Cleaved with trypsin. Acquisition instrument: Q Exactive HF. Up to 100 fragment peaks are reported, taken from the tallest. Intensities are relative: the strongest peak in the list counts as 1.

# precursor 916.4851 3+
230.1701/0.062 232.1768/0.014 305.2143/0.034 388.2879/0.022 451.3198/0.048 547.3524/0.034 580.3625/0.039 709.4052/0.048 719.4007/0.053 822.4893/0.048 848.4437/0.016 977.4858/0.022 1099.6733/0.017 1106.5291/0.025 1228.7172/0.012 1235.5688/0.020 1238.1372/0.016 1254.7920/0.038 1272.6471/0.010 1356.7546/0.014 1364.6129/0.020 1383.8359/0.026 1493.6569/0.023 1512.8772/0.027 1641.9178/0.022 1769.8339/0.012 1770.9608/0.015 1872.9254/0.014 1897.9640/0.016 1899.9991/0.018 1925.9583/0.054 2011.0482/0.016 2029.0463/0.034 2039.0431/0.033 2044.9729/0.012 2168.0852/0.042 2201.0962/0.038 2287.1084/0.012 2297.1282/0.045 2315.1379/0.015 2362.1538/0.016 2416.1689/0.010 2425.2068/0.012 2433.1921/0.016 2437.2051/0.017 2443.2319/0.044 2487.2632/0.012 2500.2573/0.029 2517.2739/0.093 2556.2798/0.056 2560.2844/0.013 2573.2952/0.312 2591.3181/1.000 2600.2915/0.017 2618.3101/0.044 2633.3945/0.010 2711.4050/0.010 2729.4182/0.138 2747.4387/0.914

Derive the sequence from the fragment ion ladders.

Charge 3+ and m/z 916.4851 put the neutral mass of the precursor at 2746.433 Da.

y series, C-terminal end first, starting from the mass of water plus a proton (19.018):
y1 451.3198: +432.3020 = K(+304.21)
y2 580.3625: +129.0427 = E
y3 709.4052: +129.0427 = E
y4 822.4893: +113.0841 = L/I
y5 1254.7920: +432.3027 = K(+304.21)
y6 1383.8359: +129.0439 = E
y7 1512.8772: +129.0413 = E
y8 1641.9178: +129.0406 = E
y9 1770.9608: +129.0430 = E
y10 1899.9991: +129.0383 = E
y11 2029.0463: +129.0472 = E
y13 2201.0962: +172.0499 = perhaps D + G (order unknown)
y14 2633.3945: +432.2983 = K(+304.21)
From the last y ion to the intact peptide (MH+): 114.05 = N

For the b series, read from the N-terminus and start from a proton (1.007):
b2 547.3524: +546.3451 = perhaps K(+304.21) + N (order unknown)
b4 719.4007: +172.0483 = perhaps D + G (order unknown)
b5 848.4437: +129.0430 = E
b6 977.4858: +129.0421 = E
b7 1106.5291: +129.0433 = E
b8 1235.5688: +129.0397 = E
b9 1364.6129: +129.0441 = E
b10 1493.6569: +129.0440 = E
b11 1925.9583: +432.3014 = K(+304.21)
b12 2039.0431: +113.0848 = L/I
b13 2168.0852: +129.0421 = E
b14 2297.1282: +129.0430 = E
The gap from the last b ion to the whole peptide (MH+, less water) is 432.30, which corresponds to K(+304.21)

Sequence with mass gaps: NK(+304.21)<172.0483>EEEEEEK(+304.21)LEEK(+304.21). Leu and Ile weigh the same, so both are written L.

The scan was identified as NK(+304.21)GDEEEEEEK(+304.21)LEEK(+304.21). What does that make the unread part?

GD accounts for the 172.0483 gap (calc. 172.048).
Its calculated mass is 2746.433 Da, and the precursor gives 2746.433.

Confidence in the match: 0.99
Peaks accounted for: 451.3198 [y1+]; 580.3625 [y2+]; 709.4052 [y3+]; 822.4893 [y4+]; 1254.7920 [y5+]; 1383.8359 [y6+]; 1512.8772 [y7+]; 1641.9178 [y8+]; 1770.9608 [y9+]; 1899.9991 [y10+]; 2029.0463 [y11+]; 2201.0962 [y13+]; 2633.3945 [y14+]; 547.3524 [b2+]; 719.4007 [b4+]; 848.4437 [b5+]; 977.4858 [b6+]; 1106.5291 [b7+]; 1235.5688 [b8+]; 1364.6129 [b9+]; 1493.6569 [b10+]; 1925.9583 [b11+]; 2039.0431 [b12+]; 2168.0852 [b13+]; 2297.1282 [b14+]; 2011.0482 [y11-H2O+]; 1897.9640 [a11+]; 2747.4387 [prec+]; 305.2143 [tag ion]